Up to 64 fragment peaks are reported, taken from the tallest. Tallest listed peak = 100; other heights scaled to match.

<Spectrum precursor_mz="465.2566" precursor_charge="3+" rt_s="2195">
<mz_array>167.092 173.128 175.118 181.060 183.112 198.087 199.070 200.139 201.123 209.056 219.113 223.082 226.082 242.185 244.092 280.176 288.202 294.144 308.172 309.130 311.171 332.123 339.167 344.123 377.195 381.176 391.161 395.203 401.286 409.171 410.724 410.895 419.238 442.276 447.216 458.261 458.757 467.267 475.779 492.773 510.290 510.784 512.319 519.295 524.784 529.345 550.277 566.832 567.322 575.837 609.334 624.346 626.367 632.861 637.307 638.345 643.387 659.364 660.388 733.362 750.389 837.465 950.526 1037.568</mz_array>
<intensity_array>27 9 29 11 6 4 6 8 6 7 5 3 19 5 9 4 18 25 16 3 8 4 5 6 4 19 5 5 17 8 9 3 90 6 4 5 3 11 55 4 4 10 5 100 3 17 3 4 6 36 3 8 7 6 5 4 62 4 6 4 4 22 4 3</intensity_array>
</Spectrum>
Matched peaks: y_1 +R = 175.118; y_2 +I = 288.202; y_3 +L = 401.286; y_4 +Q = 529.345; y_5 +N = 643.387; y_6 +H[Carbamidomethyl] = 837.465; y_6++ = 419.238; y_7++ +L = 475.779; y_8++ +S = 519.295; y_9++ +L = 575.837; y_10++ +N = 632.861; b_2 +EN = 244.092; y_4-NH3 = 512.319; y_5-NH3 = 626.367; y_6-NH3++ = 410.724; y_7-NH3++ = 467.267; y_8-H2O++ = 510.290; y_8-NH3++ = 510.784; y_9-H2O++ = 566.832; y_9-NH3++ = 567.322; y_10-NH3++ = 624.346; b_2-H2O = 226.082; b_3-H2O = 339.167; b_6-H2O = 733.362; LS-CO internal = 173.128; LS-H2O internal = 183.112; LS internal = 201.123; LH[Carbamidomethyl]-CO internal = 280.176; LH[Carbamidomethyl] internal = 308.172; H[Carbamidomethyl]N internal = 309.130; SLH[Carbamidomethyl]-H2O internal = 377.195; SLH[Carbamidomethyl] internal = 395.203
ID: ENLSLH[Carbamidomethyl]NQLIR, 90%
PTMs: carbamidomethylation on H6
Mass error: +0.4 ppm
Bonds covered: 10 of 10
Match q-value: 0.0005
Order taken from the database: none

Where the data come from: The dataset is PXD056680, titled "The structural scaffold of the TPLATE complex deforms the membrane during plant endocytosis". Organism of origin: Arabidopsis thaliana. Purified TPLATE complex crosslinked with DSSO in solution, reduced, alkylated, Trypsin/LysC digested; nanoLC on 50 cm μPAC C18 column, Orbitrap Fusion Lumos data-dependent acquisition with stepped HCD. The digest was prepared with trypsin.